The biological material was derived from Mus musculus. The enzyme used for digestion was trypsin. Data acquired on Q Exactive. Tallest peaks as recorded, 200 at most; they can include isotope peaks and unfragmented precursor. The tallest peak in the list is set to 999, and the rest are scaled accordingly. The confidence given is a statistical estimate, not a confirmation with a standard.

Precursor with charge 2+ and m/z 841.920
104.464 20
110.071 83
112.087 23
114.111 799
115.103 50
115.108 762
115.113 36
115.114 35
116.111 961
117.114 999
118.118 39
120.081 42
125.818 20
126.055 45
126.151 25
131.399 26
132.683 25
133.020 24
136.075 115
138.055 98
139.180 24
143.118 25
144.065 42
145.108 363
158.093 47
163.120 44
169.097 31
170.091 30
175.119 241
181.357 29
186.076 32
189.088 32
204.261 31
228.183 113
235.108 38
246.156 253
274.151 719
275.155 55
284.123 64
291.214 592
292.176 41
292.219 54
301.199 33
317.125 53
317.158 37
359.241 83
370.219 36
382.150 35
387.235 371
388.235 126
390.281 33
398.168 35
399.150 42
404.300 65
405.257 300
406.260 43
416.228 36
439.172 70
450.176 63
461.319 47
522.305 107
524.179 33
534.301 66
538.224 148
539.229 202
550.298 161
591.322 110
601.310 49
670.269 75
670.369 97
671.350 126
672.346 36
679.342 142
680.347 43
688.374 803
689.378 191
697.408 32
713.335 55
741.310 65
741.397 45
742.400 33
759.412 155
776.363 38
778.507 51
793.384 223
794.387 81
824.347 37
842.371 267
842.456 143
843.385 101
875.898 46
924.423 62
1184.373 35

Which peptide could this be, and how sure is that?
1. [+144.1021]-EIYENMAPGENK[+144.1021] | near certain, 99%

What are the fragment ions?
114.111 is reporter ion | 115.103 is reporter ion | 115.108 is reporter ion | 115.113 is reporter ion | 115.114 is reporter ion | 116.111 is reporter ion | 117.114 is reporter ion | 118.118 is reporter ion 13C | 136.075 is immonium Y | 145.108 is cleaved tag | 169.097 is int. AP | 246.156 is a1 | 274.151 is b1 | 275.155 is b1 13C | 284.123 is int. PGE | 291.214 is y1 | 292.219 is y1 13C | 317.125 is int. NMA | 359.241 is a2 | 387.235 is b2 | 388.235 is b2 13C | 398.168 is int. PGEN | 405.257 is y2 | 406.260 is y2 13C | 522.305 is a3 | 534.301 is y3 | 550.298 is b3 | 591.322 is y4 | 670.369 is y5-H2O | 671.350 is y5-NH3 | 679.342 is b4 | 680.347 is b4 13C | 688.374 is y5 | 689.378 is y5 13C | 741.397 is y6-H2O | 742.400 is y6-H2O 13C | 759.412 is y6 | 776.363 is b5-NH3 | 793.384 is b5 | 794.387 is b5 13C | 924.423 is b6

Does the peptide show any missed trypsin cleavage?
The peptide contains none.

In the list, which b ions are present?
b1, b2, b3, b4, b5 and b6.

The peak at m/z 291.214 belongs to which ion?
m/z 291.214 is y1: the last residue (K), charge 1+.

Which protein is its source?
26S proteasome non-ATPase regulatory subunit 2 (Psmd2, Q8VDM4), residues 108 to 119.